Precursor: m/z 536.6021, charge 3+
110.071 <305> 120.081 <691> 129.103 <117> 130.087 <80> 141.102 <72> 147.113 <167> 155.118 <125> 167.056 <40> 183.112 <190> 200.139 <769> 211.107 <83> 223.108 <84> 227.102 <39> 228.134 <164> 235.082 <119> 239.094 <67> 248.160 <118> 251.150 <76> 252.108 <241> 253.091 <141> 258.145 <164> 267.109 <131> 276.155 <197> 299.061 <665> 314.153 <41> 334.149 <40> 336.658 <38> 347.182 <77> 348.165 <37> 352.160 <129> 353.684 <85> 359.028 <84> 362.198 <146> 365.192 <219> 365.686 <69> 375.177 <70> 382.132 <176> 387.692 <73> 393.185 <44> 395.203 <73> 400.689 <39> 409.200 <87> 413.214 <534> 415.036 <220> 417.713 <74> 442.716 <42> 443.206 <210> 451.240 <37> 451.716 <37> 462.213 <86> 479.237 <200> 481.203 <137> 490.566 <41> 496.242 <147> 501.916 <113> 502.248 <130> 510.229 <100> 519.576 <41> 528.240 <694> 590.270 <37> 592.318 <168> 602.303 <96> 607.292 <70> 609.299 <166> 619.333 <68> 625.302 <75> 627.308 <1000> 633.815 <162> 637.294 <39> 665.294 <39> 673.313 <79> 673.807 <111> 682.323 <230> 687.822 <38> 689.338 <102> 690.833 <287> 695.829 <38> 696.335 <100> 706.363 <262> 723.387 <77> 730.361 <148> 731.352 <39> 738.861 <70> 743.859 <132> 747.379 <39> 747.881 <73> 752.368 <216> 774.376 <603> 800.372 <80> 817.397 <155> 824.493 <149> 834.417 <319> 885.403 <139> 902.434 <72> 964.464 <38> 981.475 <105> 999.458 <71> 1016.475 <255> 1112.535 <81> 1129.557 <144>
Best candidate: NLNHLNQFVDHEK (very high)
Molecular formula: C70H106N22O22
Calculated mass: 1606.7852 Da
Protein match: Isopentenyl-diphosphate Delta-isomerase 1 (IDI1, Q13907)
Residues: 211-223
Organism: Homo sapiens
Measured neutral mass: 1606.784 Da
Interpreted peaks: 627.308 y5 | 200.139 a2 | 528.240 y4 | 120.081 immonium F | 774.376 y6 | 413.214 y3 | 834.417 b7 | 110.071 immonium H | 690.833 y11^2+ | 706.363 b6 | 1016.475 y8 | 252.108 internal-NH | 682.323 y11-NH3^2+ | 365.192 internal-LNH | 443.206 y7-NH3^2+ | 479.237 b4 | 276.155 y2 | 382.132 internal-DHE | 592.318 b5 | 147.113 y1 | 609.299 y5-H2O | 228.134 b2 | 258.145 y2-H2O | 633.815 y10^2+ | 817.397 b7-NH3 | 1129.557 y9 | 253.091 internal-DH | 885.403 y7-NH3 | 481.203 internal-VDHE | 267.109 internal-HE | 352.160 internal-VDH | 129.103 y1-H2O | 981.475 b8 | 689.338 b6-NH3 | 510.229 y4-H2O | 409.200 b7-NH3^2+ | 462.213 b4-NH3 | 353.684 b6^2+ | 211.107 b2-NH3 | 1112.535 y9-NH3 | 130.087 y1-NH3 | 251.150 internal-HL | 625.302 y10-NH3^2+ | 417.713 b7^2+ | 395.203 y3-H2O | 387.692 y6^2+ | 902.434 y7 | 999.458 y8-NH3 | 738.861 y12-NH3^2+ | 442.716 y7-H2O^2+ | 314.153 y5^2+ | 731.352 b12^2+ | 747.379 y12^2+ | 964.464 b8-NH3 | 451.716 y7^2+ | 451.240 a4

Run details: Sample origin: Homo sapiens. Frag. method: HCD.